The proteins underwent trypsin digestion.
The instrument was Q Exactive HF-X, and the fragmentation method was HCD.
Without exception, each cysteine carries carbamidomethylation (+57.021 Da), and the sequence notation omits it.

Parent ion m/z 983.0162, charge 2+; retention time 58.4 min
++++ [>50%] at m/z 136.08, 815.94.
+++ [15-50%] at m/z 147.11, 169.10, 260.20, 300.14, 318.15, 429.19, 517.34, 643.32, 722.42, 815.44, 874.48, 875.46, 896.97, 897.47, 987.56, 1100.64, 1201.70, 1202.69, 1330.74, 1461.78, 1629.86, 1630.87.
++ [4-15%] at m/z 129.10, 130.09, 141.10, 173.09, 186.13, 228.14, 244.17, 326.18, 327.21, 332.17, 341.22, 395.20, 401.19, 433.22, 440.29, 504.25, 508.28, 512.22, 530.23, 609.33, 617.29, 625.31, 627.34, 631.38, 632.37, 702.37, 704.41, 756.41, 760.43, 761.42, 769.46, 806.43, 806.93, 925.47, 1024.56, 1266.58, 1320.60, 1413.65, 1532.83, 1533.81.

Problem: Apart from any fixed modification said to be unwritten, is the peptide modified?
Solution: No, none to report.

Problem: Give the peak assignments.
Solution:
| m/z | ion |
|---|---|
| 147.11 | y1 +K |
| 260.20 | y2 +L |
| 517.34 | y5 +GSI |
| 631.38 | y6 +N |
| 760.43 | y7 +E |
| 874.48 | y8 +N |
| 987.56 | y9 +L |
| 1100.64 | y10 +L |
| 1201.70 | y11 +T |
| 1330.74 | y12 +E |
| 1461.78 | y13 +M |
| 1629.86 | y15 +PA |
| 815.44 | y15^2+ |
| 896.97 | y16^2+ +Y |
| 173.09 | b2 +AT |
| 504.25 | b5 +YPA |
| 129.10 | y1-H2O |
| 130.09 | y1-NH3 |
| 806.43 | y15-H2O^2+ |
| 806.93 | y15-NH3^2+ |
| 318.15 | b3-H2O |
| 617.29 | b6-H2O |
| 141.10 | internal PA-CO |
| 169.10 | internal PA |
| 228.14 | internal LN |
| 300.14 | internal PAM |
| 332.17 | internal YPA |
| 341.22 | internal LLN |
| 429.19 | internal PAME |
| 530.23 | internal PAMET |
| 643.32 | internal PAMETL |
| 136.08 | imm. Y |
| 815.94 | y15^2+ isotope |
| 897.47 | y16^2+ isotope |
| 1630.87 | y15 isotope |

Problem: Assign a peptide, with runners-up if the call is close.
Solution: ATYPAMETLLNENGSILK
Assignment confidence: 99%

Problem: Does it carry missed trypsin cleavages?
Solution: It has none.

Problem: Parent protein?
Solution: Coproporphyrinogen III oxidase (hemG, A0A1D2L3L6, Brochothrix thermosphacta), residues 180 to 197.

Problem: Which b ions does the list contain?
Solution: b2 and b5.